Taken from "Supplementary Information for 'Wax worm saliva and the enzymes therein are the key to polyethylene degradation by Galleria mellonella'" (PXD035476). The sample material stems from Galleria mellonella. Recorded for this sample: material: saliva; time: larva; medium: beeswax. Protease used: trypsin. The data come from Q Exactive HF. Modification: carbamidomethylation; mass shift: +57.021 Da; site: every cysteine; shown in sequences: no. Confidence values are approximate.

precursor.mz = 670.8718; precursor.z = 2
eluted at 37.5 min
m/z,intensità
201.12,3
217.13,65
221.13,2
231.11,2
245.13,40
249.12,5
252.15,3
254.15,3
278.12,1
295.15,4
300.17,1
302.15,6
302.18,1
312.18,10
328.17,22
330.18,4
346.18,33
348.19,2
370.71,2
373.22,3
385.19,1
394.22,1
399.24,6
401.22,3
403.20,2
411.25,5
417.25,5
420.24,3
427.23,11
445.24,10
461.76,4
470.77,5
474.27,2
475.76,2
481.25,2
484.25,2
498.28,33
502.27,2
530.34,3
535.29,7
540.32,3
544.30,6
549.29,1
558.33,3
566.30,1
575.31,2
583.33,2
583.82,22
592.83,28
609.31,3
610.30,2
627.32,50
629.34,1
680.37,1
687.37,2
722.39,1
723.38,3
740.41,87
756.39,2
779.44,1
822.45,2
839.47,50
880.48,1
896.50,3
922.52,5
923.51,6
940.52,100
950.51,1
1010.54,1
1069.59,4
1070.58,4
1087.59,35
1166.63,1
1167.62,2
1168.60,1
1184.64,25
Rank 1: GVPFTVLESVHR (99%)
Modifications: none
Formula: C61H97N17O17
Calculated monoisotopic mass: 1339.7248 Da
Precursor mass error: +3.1 ppm
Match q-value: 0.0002
Precursor neutral mass: 1339.729 Da
Order not shown by the fragments: G1-V2
What each peak is:
940.52: y8
740.41: y6
217.13: internal-PF-CO
839.47: y7
627.32: y5
245.13: internal-PF
1087.59: y9
346.18: internal-PFT
498.28: y4
592.83: y10++
1184.64: y10
328.17: internal-PFT-H2O
583.82: b11++
445.24: internal-VPFT
312.18: y2
535.29: y9-H2O++
544.30: y9++
411.25: y3
249.12: internal-FT
470.77: y8++
922.52: y8-H2O
1070.58: y9-H2O iso1
1069.59: y9-H2O
295.15: y2-NH3
330.18: internal-FTV-H2O
461.76: y8-H2O++
609.31: y5-H2O
254.15: b3
401.22: b4
723.38: y6-NH3
201.12: internal-TV
373.22: a4
420.24: y7++
558.33: internal-PFTVL
610.30: y5-NH3
370.71: y6++
687.37: internal-PFTVLE
583.33: b6-H2O
1167.62: y10-NH3
822.45: y7-NH3
484.25: b5-H2O
502.27: b5
348.19: internal-FTV
481.25: y4-NH3
231.11: internal-FT-H2O
221.13: internal-FT-CO
474.27: a5
394.22: y3-NH3
722.39: y6-H2O
1166.63: b11